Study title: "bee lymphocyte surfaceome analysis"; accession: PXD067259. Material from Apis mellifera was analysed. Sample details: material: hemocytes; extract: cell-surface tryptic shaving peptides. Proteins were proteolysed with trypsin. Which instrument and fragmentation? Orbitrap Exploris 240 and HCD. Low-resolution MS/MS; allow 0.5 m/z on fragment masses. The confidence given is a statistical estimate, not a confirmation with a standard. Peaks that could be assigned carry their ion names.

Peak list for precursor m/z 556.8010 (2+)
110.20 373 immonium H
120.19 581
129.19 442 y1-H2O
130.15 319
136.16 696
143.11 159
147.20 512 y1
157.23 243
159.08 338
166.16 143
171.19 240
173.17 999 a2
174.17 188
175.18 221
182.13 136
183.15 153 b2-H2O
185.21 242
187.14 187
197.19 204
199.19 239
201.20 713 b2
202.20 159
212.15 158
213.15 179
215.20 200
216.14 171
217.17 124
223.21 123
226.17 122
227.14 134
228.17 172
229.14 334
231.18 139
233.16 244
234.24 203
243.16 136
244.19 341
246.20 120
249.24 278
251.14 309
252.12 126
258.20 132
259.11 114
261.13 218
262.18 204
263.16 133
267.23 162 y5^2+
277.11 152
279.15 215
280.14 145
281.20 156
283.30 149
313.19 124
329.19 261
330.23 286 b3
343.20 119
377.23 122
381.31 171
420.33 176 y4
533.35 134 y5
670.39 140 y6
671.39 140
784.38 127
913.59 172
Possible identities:
1) SLEIHIGTDK (0.99)
Share of listed intensity explained: 28%
Bond coverage: 6 of 9
Protein match: Heat shock protein 75 kDa, mitochondrial (LOC550968, A0A7M7RA97)
Species: Apis mellifera
Order taken from the database: S1-L2, G7-D9